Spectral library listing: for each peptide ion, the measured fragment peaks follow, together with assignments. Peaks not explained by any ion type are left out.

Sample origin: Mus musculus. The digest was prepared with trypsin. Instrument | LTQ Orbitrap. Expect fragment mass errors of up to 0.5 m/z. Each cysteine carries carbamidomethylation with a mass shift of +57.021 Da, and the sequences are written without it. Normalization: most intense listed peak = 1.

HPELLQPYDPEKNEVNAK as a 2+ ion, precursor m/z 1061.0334
346.3 0.14 <b3-H2O>; 700.4 0.13 <b6-H2O>; 718.5 0.09 <b6>; 785.6 0.05 <y7-NH3>; 944.2 0.42 <y16 2+>
952.5 0.09 <b16 2+>; 988.4 0.43 <b17 2+>; 992.9 0.36 <y17 2+>; 1011.6 0.07 <y9-NH3>; 1028.6 1.00 <y9>
1029.7 0.26 <y9 isotope>; 1052.3 0.18 <precursor-H2O 2+>; 1075.5 0.35 <b9-H2O>; 1093.4 0.28 <b9>; 1094.6 0.13 <b9 isotope>
1403.7 0.28 <y12>; 1404.7 0.12 <y12 isotope>; 1514.9 0.04 <y13-NH3>; 1690.7 0.04 <b14>; 1757.9 0.12 <y15>
1759.1 0.08 <y15 isotope>
Reliability: secure, 99%